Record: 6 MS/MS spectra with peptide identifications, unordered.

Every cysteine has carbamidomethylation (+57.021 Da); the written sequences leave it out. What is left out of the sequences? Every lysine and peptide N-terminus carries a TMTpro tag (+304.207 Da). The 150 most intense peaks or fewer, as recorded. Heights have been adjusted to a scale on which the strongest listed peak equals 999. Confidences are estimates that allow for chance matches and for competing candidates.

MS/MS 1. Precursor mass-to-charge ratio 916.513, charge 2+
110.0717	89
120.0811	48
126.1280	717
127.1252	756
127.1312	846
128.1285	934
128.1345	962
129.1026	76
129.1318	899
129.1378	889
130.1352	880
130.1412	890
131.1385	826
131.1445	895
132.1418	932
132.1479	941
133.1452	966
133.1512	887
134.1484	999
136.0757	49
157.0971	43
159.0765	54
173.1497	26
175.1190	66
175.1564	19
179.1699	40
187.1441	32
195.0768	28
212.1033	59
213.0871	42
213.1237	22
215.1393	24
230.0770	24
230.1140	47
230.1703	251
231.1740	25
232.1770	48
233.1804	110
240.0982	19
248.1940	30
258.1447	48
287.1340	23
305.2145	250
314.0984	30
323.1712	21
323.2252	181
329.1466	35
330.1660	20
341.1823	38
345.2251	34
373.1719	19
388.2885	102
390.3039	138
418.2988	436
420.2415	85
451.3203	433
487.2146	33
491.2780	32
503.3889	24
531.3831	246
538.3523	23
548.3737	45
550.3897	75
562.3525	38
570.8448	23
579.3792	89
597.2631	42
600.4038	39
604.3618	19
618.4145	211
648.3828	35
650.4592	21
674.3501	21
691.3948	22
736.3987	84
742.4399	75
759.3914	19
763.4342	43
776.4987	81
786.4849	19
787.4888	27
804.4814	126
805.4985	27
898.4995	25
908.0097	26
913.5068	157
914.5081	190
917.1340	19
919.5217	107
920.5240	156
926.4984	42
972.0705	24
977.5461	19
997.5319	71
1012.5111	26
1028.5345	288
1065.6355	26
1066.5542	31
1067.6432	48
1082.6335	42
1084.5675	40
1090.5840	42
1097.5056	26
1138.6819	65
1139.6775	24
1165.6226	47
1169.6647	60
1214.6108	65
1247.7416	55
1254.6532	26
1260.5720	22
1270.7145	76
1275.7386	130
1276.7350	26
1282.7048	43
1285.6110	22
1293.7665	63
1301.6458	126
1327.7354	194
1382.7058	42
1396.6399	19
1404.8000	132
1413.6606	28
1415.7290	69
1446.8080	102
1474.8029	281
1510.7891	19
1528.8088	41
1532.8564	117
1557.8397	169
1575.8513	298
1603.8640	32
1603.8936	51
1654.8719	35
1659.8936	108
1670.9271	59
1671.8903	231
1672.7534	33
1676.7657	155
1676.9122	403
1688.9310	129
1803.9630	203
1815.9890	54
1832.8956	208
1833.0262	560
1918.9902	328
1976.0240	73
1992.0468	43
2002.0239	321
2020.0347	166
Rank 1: LISWN[+0.9840]GNYQK, 99%
Chemical formula: C72[13C]14H132N16[15N]4O23
Share of listed intensity explained: 66%
Taxon: Python bivittatus
Neutral mass: 1831.011 Da
Order taken from the database: G6-N7
Peak annotations: reporter 134.1484; reporter 133.1452; reporter 128.1345; reporter 132.1479; reporter 128.1285; reporter 132.1418; reporter 129.1318; reporter 131.1445; reporter 130.1412; reporter 129.1378; reporter 133.1512; reporter 130.1352; reporter 127.1312; reporter 131.1385; reporter 127.1252; reporter 126.1280; b1 418.2988; y1 451.3203; y6 1028.5345; cleaved tag 305.2145; b2 531.3831; b3 618.4145; y5 913.5068; a1 390.3039; y8 1301.6458; b5 919.5217; y2 579.3792; y3 742.4399; y7 1214.6108; imm(Y) 136.0757; b7 1090.5840; b3-H2O 600.4038; y2-NH3 562.3525; a2 503.3889; b4-H2O 786.4849

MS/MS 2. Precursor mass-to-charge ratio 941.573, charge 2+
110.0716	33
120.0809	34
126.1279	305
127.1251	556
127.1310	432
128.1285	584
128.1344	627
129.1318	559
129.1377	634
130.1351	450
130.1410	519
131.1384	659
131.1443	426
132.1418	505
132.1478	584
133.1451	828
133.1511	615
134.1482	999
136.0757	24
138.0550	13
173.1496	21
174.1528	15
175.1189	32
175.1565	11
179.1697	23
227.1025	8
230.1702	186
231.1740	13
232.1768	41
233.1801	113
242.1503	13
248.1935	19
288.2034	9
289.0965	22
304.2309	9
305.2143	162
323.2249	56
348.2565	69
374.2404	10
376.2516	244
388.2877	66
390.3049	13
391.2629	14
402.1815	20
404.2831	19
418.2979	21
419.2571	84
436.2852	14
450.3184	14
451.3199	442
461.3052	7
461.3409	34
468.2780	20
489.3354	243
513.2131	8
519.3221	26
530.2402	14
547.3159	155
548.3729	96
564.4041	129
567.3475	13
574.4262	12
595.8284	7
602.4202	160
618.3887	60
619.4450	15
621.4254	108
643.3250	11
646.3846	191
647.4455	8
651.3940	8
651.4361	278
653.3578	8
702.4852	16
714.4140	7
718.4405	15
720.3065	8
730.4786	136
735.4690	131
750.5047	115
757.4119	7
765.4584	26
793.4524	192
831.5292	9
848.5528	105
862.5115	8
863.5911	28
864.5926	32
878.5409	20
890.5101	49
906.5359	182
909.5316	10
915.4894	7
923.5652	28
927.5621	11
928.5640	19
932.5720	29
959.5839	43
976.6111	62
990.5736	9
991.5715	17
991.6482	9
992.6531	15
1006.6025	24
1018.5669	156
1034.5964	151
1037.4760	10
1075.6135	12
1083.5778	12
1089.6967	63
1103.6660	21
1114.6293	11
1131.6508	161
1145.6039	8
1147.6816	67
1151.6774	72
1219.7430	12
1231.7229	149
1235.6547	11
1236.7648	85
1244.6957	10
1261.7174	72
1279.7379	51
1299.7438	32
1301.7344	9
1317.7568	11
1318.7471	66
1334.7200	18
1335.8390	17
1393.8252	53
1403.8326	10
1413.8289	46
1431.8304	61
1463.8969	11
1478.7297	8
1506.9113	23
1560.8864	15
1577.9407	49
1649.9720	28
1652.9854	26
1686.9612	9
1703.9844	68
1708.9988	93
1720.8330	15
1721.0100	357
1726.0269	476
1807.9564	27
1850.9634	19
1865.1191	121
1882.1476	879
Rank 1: AILQCQLVSLK picked at isotope +1, 90%
Chemical formula: C72[13C]14H151N17[15N]4O22S
Share of listed intensity explained: 68%
Taxon: Python bivittatus
Neutral mass: 1881.131 Da (M+1 peak)
Order taken from the database: none
Peak annotations: reporter 134.1482; reporter 133.1451; reporter 131.1384; reporter 129.1377; reporter 128.1344; reporter 133.1511; reporter 128.1285; reporter 132.1478; reporter 129.1318; reporter 127.1251; reporter 130.1410; reporter 132.1418; reporter 130.1351; y1 451.3199; reporter 127.1310; reporter 131.1443; reporter 126.1279; y3 651.4361; b1 376.2516; b2 489.3354; cleaved tag 305.2143; b7 1131.6508; b3 602.4202; b6 1018.5669; b4 730.4786; y2 564.4041; y4 750.5047; y7 1151.6774; y8-H2O 1261.7174; a1 348.2565; y8 1279.7379; b5 890.5101; a2 461.3409; y5 M+1 864.5926; b9-H2O 1299.7438; p-NH3^2 932.5720; y5 863.5911; int(LQC) 402.1815; a6 M+1 991.5715; a4 702.4852; y6 M+1 992.6531; int(LQCQ) 530.2402; a3 574.4262; b7-NH3 1114.6293; b9 1317.7568; y6 991.6482; a6 990.5736; a5 862.5115

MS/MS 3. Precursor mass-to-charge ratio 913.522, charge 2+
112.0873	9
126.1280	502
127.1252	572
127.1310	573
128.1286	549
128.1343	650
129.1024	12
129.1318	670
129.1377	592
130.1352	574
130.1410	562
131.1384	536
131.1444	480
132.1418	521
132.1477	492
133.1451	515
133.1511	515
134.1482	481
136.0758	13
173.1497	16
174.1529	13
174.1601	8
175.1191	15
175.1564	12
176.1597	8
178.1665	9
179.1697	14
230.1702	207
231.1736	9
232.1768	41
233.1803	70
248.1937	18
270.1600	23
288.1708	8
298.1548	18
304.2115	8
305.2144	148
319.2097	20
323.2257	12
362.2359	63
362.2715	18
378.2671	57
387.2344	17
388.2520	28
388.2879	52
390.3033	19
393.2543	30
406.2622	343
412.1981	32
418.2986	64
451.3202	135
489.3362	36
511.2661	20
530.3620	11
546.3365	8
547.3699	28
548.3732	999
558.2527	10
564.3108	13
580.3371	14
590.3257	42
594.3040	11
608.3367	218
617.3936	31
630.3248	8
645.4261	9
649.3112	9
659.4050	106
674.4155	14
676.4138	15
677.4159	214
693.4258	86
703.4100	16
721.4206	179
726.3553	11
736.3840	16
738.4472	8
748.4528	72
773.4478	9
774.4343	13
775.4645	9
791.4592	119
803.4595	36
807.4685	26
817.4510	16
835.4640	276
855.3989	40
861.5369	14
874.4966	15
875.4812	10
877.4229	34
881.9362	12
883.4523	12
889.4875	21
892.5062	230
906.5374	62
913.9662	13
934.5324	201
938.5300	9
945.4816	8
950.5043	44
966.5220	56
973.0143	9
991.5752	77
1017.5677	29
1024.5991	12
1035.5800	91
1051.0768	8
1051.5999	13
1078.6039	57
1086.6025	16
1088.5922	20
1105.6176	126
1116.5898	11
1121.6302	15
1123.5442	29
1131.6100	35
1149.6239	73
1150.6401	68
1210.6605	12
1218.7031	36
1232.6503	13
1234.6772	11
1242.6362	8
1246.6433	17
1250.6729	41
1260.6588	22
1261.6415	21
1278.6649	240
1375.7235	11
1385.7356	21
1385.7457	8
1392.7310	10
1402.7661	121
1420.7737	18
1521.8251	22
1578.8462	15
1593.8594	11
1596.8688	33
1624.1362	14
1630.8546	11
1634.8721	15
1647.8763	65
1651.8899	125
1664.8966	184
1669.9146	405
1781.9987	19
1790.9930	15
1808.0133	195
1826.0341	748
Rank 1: TW[+15.9949]INVTNEPK, 90%
Chemical formula: C70[13C]14H134N16[15N]4O24
Share of listed intensity explained: 83%
Taxon: Python bivittatus
Neutral mass: 1825.029 Da
Order taken from the database: none
Peak annotations: y2 548.3732; p 1826.0341; reporter 129.1318; reporter 128.1343; reporter 129.1377; reporter 130.1352; reporter 127.1310; reporter 127.1252; reporter 130.1410; reporter 128.1286; reporter 131.1384; reporter 132.1418; reporter 133.1451; reporter 133.1511; reporter 126.1280; reporter 132.1477; reporter 134.1482; reporter 131.1444; b1 406.2622; b4 835.4640; b8 1278.6649; y5 892.5062; b2 608.3367; y3 677.4159; b5 934.5324; b3 721.4206; cleaved tag 305.2144; y1 451.3202; y7 1105.6176; y9-H2O 1402.7661; y4 791.4592; y3-H2O 659.4050; b6 1035.5800; a3 693.4258; y6 991.5752; b7 1149.6239; a5 906.5374; a1 378.2671; b2-H2O 590.3257; a8 1250.6729; y8 1218.7031; b7-H2O 1131.6100; b6-H2O 1017.5677; a4 807.4685; b8-H2O 1260.6588; b8-NH3 1261.6415; y7-NH3 1088.5922; y9 1420.7737; b3-H2O 703.4100; b4-H2O 817.4510; y5-H2O 874.4966; a7 1121.6302; a2 580.3371; y4-NH3 774.4343; y2-H2O 530.3620; b9 1375.7235; y5-NH3 875.4812; y4-H2O 773.4478

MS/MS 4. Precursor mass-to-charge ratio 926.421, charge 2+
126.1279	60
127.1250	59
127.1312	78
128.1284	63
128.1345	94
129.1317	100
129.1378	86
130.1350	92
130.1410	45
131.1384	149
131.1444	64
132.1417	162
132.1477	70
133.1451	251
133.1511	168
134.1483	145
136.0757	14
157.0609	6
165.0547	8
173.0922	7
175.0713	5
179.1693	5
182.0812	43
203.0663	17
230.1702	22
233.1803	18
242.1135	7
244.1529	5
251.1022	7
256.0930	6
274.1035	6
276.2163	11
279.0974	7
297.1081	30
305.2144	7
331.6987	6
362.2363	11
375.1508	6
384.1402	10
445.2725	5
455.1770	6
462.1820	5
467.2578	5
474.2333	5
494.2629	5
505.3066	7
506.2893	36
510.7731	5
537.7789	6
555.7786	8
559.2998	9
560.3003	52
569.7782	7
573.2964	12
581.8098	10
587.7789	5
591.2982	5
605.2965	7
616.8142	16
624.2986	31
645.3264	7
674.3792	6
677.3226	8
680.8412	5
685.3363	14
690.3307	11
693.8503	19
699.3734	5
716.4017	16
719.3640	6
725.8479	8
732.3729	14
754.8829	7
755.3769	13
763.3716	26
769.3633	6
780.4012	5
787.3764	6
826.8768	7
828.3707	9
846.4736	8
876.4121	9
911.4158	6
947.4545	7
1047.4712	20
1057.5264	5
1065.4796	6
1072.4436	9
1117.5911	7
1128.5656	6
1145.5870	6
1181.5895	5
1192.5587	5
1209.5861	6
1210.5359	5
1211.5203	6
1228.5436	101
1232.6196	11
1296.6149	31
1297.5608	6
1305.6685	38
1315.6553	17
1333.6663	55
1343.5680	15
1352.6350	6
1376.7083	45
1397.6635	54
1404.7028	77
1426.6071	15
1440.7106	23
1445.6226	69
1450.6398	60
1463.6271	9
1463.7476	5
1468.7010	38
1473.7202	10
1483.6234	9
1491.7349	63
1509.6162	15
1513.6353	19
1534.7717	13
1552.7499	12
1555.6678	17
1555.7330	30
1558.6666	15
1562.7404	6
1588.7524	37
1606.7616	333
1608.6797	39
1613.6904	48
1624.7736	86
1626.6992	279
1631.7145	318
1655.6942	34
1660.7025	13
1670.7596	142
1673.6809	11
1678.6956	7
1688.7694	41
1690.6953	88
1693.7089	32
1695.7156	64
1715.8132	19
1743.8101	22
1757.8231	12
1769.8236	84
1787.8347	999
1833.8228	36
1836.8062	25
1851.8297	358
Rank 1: GM[+15.9949]DRPSSSASTASDY, 90%
Chemical formula: C68[13C]7H119N19[15N]2O31S
Share of listed intensity explained: 52%
Taxon: Python bivittatus
Neutral mass: 1850.827 Da
Order taken from the database: P5-S8
Peak annotations: p 1851.8297; b14-CH4SO 1606.7616; reporter 133.1451; reporter 133.1511; reporter 132.1417; reporter 131.1384; reporter 134.1483; b14 1670.7596; y12 1228.5436; reporter 129.1317; reporter 128.1345; reporter 130.1350; reporter 129.1378; reporter 127.1312; b12-CH4SO 1404.7028; reporter 132.1477; reporter 131.1444; reporter 128.1284; b13-CH4SO 1491.7349; reporter 126.1279; reporter 127.1250; b11-CH4SO 1333.6663; b11 1397.6635; b3-CH4SO 560.3003; reporter 130.1410; y1 182.0812; b12 1468.7010; b10 1296.6149; b3 624.2986; y2 297.1081; b13 1555.7330; b4-NH3 763.3716; a12 1440.7106; b4-CH4SO 716.4017; y14-CH4SO 1426.6071; y13 1343.5680; imm(Y) 136.0757; b10-CH4SO 1232.6196; b11-H2O^2 690.3307; b1 362.2363; y3 384.1402; y11 1072.4436; b12-H2O^2 725.8479; b6-NH3 947.4545; cleaved tag 305.2144; b9^2 605.2965; y2-H2O 279.0974; b14-H2O^2 826.8768; b8^2 569.7782; b9-CH4SO 1145.5870; y12-NH3 1211.5203; b9 1209.5861; y4 455.1770; b13-H2O^2 769.3633; b9-NH3 1192.5587; b4 780.4012; a9 1181.5895; y12-H2O 1210.5359; b2-CH4SO 445.2725

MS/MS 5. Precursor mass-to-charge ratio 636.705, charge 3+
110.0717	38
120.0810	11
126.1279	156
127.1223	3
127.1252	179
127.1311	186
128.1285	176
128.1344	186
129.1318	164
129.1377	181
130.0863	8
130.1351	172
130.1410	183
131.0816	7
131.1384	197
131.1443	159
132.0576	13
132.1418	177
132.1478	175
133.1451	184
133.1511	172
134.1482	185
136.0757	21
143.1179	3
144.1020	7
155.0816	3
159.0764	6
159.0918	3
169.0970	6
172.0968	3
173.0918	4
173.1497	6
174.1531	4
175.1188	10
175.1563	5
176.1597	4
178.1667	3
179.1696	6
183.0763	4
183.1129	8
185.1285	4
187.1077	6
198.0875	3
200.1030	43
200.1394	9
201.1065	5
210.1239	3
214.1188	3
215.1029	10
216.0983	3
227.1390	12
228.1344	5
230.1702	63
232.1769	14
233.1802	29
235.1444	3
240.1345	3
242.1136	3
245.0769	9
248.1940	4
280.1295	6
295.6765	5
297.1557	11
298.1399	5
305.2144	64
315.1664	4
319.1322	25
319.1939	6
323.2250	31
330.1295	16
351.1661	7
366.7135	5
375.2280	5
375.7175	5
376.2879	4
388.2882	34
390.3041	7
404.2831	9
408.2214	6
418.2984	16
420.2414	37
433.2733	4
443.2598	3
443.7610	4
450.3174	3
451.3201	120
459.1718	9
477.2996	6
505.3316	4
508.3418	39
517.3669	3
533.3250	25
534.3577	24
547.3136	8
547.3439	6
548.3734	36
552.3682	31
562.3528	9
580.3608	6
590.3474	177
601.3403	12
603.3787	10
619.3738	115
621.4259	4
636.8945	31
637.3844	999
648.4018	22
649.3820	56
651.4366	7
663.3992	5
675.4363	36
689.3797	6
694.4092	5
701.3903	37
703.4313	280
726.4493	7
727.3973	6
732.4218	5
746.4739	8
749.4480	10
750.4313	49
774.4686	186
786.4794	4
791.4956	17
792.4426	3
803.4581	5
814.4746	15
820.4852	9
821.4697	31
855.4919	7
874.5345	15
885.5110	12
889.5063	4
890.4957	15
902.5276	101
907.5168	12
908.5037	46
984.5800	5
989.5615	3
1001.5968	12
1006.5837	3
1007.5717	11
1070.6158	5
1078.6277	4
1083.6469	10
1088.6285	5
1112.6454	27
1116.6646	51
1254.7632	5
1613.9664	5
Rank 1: DLGLAQVSAT[-18.0106]NTK, 85% or another sequence or form, 15%
Chemical formula: C71[13C]14H144N18[15N]4O26
Share of listed intensity explained: 66%
Taxon: Python bivittatus
Neutral mass: 1907.093 Da
Order taken from the database: T10-N11
Peak annotations: b4 703.4313; reporter 131.1384; reporter 127.1311; reporter 128.1344; b5 774.4686; reporter 134.1482; reporter 133.1451; reporter 130.1410; reporter 129.1377; reporter 127.1252; b3 590.3474; reporter 132.1418; reporter 128.1285; reporter 132.1478; reporter 130.1351; reporter 133.1511; reporter 129.1318; reporter 131.1443; reporter 126.1279; y1 451.3201; b6 902.5276; cleaved tag 305.2144; y3-NH3 649.3820; int(AQ) 200.1030; b1 420.2414; a4 675.4363; y2 552.3682; b2 533.3250; y2-H2O 534.3577; y3-H2O 648.4018; a6 874.5345; y6-NH3 890.4957; y6 907.5168; b7 1001.5968; int(QVS-H2O) 297.1557; y4 749.4480; y5 820.4852; int(QV-CO) 200.1394; a3 562.3528; a5 746.4739; int(SA-CO) 131.0816; int(SA) 159.0764; int(VS-H2O) 169.0970; int(VS) 187.1077; y5-NH3 803.4581; int(QV) 228.1344; y4-NH3^2 366.7135; y4-NH3 732.4218; b8-H2O 1070.6158; int(AQ) M+1 201.1065; y4^2 375.2280; b8 1088.6285; int(LA) 185.1285; y6-H2O 889.5063; a2 505.3316; int(QVS) 315.1664; int(NT) 216.0983; reporter 127.1223; int(AT[-18.0106]) 155.0816; y7 1006.5837; int(SAT[-18.0106]) 242.1136; y7-NH3 989.5615; int(T[-18.0106]N) 198.0875

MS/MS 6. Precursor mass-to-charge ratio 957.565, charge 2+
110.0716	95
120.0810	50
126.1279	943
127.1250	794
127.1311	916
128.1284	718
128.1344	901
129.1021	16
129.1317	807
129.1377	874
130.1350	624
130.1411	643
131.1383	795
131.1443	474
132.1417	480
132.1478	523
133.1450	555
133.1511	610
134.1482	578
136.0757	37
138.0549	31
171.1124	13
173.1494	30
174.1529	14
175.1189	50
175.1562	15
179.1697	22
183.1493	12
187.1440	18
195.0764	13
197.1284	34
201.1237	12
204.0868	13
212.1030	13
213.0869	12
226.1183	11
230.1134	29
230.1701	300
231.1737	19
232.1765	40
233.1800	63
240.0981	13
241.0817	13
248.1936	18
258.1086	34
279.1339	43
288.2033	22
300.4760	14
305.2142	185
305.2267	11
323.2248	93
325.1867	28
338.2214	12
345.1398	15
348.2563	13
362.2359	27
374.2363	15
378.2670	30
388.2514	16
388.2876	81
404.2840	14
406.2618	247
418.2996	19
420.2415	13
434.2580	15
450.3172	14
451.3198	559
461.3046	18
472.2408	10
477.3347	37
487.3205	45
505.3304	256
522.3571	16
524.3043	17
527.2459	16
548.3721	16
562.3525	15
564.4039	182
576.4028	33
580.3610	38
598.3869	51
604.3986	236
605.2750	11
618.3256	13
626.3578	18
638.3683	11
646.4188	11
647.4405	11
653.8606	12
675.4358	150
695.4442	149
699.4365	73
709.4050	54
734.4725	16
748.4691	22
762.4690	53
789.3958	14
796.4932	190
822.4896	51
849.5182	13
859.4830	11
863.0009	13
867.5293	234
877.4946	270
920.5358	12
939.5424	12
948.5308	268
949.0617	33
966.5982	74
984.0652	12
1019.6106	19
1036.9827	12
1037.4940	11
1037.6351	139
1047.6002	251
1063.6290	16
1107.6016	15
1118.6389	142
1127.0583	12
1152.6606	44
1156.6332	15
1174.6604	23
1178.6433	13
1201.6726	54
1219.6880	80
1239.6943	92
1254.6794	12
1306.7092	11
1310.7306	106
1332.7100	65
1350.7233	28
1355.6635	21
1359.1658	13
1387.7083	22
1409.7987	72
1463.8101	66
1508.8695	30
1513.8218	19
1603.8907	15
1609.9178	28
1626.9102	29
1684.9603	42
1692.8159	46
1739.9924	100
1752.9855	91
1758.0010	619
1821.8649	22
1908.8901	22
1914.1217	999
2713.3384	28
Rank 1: TVVASDAVATMLK, 99%
Chemical formula: C72[13C]14H150N16[15N]4O25S
Share of listed intensity explained: 84%
Taxon: Python bivittatus
Neutral mass: 1913.115 Da
Order taken from the database: none
Peak annotations: p 1914.1217; reporter 126.1279; reporter 127.1311; reporter 128.1344; reporter 129.1377; reporter 129.1317; reporter 131.1383; reporter 127.1250; reporter 128.1284; reporter 130.1411; reporter 130.1350; reporter 133.1511; reporter 134.1482; y1 451.3198; reporter 133.1450; reporter 132.1478; reporter 132.1417; reporter 131.1443; b6 877.4946; b7 948.5308; b2 505.3304; b8 1047.6002; b1 406.2618; b3 604.3986; y5 867.5293; y4 796.4932; cleaved tag 305.2142; y2 564.4039; b4 675.4358; y3 695.4442; b9 1118.6389; y7 1037.6351; y10 1310.7306; y9 1239.6943; b10 1219.6880; y6 966.5982; y11 1409.7987; b12 1463.8101; b11-H2O 1332.7100; b10-H2O 1201.6726; b5 762.4690; b2-H2O 487.3205; y8 1152.6606; a2 477.3347; a3 576.4028; y12 1508.8695; a1 378.2670; b11 1350.7233; a8 1019.6106; a5 734.4725; int(ASDA) 345.1398; y5-H2O 849.5182; int(VA) 171.1124; a7 920.5358; b6-H2O 859.4830; a4 647.4405

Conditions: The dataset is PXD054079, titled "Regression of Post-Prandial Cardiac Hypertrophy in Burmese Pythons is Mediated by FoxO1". Sample source (organism): Python bivittatus. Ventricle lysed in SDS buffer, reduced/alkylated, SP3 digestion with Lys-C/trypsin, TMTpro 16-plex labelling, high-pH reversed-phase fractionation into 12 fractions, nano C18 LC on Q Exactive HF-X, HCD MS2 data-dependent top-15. Digestion protease: trypsin. Instrument | Q Exactive HF-X. The peak lists were processed by MaxQuant, which moves fragments of known charge to their 1+ m/z.